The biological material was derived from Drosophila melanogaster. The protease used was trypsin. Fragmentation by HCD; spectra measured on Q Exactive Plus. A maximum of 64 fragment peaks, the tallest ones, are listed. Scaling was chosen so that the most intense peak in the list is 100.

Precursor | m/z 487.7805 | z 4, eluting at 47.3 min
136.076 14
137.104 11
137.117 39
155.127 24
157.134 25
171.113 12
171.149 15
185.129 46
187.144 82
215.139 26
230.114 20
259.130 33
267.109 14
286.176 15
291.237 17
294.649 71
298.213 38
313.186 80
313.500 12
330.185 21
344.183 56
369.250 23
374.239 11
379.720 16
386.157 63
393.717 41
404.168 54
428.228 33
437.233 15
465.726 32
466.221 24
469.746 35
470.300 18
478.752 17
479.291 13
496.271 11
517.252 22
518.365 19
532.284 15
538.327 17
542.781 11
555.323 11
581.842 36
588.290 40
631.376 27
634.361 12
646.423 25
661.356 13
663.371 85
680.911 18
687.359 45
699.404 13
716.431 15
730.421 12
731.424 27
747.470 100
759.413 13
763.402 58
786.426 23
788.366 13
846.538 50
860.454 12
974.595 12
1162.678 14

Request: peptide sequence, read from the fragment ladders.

Precursor m/z 487.7805 at 4+ works out to 1947.093 Da neutral mass.

y ions, from the C-terminus, starting at water plus a proton (19.018):
y1 155.127: +136.109 = K(+8.01)
y2 291.237: +136.110 = K(+8.01)
y4 518.365: +227.128 = a gap (could be A + R, or L/I + N, or Q + V, in either order)
y5 646.423: +128.058 = Q
y6 747.470: +101.047 = T
y7 846.538: +99.068 = V
y8 974.595: +128.057 = Q
y10 1162.678: +188.083 = a gap (could be S + T, in either order)
Remainder from the last y ion to MH+: 785.42 = a gap (residues unknown)

For the b series, read from the N-terminus and start from a proton (1.007):
b2 267.109: +266.102 = a gap (could be E + H, in either order)
b3 404.168: +137.059 = H
b4 517.252: +113.084 = L/I
b5 588.290: +71.038 = A
b6 687.359: +99.069 = V
b7 786.426: +99.067 = V

These steps get as far as [266.102]HLAVV[188.083]QVTQ[227.128]K[Label:13C(6)15N(2)]K[Label:13C(6)15N(2)], leaving the gaps open. I and L are not distinguished.

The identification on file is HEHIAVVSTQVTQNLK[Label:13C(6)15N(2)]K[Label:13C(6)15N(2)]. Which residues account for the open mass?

266.102 Da is HE, whose residues add up to 266.102.
188.083 Da is ST, whose residues add up to 188.080.
227.128 Da is NL, whose residues add up to 227.127.
The peptide's calculated mass is 1947.087 Da.

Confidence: confident
Ion assignments:
- y6, 747.470
- b5^2, 294.649
- b3-H2O, 386.157
- b6^2, 344.183
- b3, 404.168
- y7, 846.538
- internal-IA, 185.129
- b6, 687.359
- b7^2, 393.717
- b5, 588.290
- y1-H2O, 137.117
- y10^2, 581.842
- b8-H2O^2, 428.228
- b4^2, 259.130
- y11^2, 631.376
- y5, 646.423
- internal-IA-CO, 157.134
- y1, 155.127
- b7, 786.426
- b4, 517.252
- internal-TQ, 230.114
- y4, 518.365
- y12^2, 680.911
- y2, 291.237
- y9^2, 538.327
- b9-H2O^2, 478.752
- y13^2, 716.431
- b8^2, 437.233
- internal-VVS, 286.176
- y10, 1162.678
- b2, 267.109
- y8-NH3^2, 479.291
- y8, 974.595
- internal-AV, 171.113
- y6^2, 374.239
- b10-H2O^2, 542.781